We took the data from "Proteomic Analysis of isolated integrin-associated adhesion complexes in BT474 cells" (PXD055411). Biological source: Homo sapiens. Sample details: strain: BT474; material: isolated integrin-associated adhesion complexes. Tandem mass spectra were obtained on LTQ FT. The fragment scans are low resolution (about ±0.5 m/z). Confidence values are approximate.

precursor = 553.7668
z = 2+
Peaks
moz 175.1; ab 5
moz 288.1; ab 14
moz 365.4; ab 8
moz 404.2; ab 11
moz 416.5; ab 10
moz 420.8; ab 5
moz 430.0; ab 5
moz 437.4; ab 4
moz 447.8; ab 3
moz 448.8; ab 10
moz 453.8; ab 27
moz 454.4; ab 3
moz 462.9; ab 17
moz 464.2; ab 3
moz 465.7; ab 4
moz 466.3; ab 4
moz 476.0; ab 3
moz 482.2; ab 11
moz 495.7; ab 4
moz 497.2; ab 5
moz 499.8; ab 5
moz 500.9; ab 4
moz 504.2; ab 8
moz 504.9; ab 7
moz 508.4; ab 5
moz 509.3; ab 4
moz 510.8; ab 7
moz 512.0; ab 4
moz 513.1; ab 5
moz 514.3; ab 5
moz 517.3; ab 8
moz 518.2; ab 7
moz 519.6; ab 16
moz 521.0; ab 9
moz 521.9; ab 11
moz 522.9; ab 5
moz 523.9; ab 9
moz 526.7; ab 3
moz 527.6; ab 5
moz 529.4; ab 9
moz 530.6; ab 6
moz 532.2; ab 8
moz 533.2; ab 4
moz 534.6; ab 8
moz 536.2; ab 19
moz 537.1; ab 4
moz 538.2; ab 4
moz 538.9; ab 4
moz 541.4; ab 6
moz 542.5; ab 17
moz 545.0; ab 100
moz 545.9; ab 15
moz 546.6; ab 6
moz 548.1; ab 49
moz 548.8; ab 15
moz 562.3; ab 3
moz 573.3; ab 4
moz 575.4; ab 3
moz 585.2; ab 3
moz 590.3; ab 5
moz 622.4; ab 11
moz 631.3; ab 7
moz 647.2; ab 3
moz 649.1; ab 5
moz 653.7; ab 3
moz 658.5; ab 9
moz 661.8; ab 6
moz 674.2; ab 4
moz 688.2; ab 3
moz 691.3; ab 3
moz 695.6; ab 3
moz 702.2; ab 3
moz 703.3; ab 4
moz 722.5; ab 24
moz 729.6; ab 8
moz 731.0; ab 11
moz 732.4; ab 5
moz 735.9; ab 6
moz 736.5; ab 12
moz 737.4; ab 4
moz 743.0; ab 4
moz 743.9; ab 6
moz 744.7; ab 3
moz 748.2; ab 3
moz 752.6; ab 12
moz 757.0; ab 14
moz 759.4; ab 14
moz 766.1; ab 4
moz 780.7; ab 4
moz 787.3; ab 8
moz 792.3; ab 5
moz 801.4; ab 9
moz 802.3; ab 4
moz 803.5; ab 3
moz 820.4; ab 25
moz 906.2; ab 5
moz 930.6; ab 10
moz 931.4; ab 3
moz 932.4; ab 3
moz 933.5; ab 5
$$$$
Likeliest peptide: VTM(ox)QNLNDR 90%; or AAGTM(ox)NEGALR 10%
Intensity explained: 21%
Cleavages seen: 6 of 8
Observed mass: 1105.519 Da
Order not shown by the fragments: V1-T2, N7-D8
Matched peaks (top candidate):
  175.1 y1
  404.2 y3
  517.3 y4
  631.3 y5
  759.4 y6
  453.8 y7++
  590.3 b5
  703.3 b6
  545.0 prec-H2O++